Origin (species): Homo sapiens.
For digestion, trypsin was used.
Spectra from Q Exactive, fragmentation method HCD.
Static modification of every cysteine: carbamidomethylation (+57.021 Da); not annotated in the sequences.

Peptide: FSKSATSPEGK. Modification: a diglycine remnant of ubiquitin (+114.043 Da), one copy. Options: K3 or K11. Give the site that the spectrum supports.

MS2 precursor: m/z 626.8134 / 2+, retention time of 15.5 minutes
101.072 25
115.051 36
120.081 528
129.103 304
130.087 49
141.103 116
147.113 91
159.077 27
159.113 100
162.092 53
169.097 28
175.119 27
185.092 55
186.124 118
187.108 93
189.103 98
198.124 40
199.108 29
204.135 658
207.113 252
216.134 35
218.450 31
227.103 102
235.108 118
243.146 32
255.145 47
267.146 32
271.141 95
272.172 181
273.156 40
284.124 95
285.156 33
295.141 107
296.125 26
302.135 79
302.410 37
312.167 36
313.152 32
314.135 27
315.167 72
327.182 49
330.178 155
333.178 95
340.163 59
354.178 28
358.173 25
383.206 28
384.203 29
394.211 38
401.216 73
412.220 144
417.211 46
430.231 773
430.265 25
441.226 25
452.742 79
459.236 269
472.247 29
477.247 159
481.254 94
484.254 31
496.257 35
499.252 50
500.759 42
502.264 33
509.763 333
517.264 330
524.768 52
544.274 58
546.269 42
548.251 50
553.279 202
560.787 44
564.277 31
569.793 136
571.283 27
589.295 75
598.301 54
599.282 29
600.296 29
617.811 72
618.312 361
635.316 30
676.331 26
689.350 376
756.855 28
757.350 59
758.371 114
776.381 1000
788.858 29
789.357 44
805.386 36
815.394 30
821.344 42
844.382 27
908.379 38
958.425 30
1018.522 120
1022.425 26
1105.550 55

So it is K3: FSK[+114.0429]SATSPEGK. y2 at 204.135, y4 at 430.231 and y8 at 776.381 can be matched with the modification on K3, but not with it on K11.

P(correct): 99%
Labelled peaks: 120.081 imm. F | 129.103 y1-18 | 130.087 y1-17 | 147.113 y1 | 159.077 internal SA | 185.092 internal SP | 186.124 y2-18 | 187.108 y2-17 | 199.108 internal PE-28 | 204.135 y2 | 207.113 a2 | 227.103 internal PE | 235.108 b2 | 284.124 internal PEG | 296.125 internal SPE-18 | 312.167 internal SK[+114.0429]-18 | 314.135 internal SPE | 315.167 y3-18 | 330.178 internal SK[+114.0429] | 333.178 y3 | 383.206 internal K[+114.0429]SA-18 | 401.216 internal K[+114.0429]SA | 412.220 y4-18 | 417.211 internal SK[+114.0429]S | 430.231 y4 | 459.236 b3-18 | 477.247 b3 | 499.252 y5-18 | 500.759 y9-18^2 | 502.264 internal K[+114.0429]SAT | 509.763 y9^2 | 517.264 y5 | 544.274 y10-18^2 | 546.269 b4-18 | 553.279 y10^2 | 564.277 b4 | 600.296 y6-18 | 617.811 precursor-18^2 | 618.312 y6 | 635.316 b5 | 689.350 y7 | 758.371 y8-18 | 776.381 y8 | 805.386 b7-18 | 1018.522 y9 | 1105.550 y10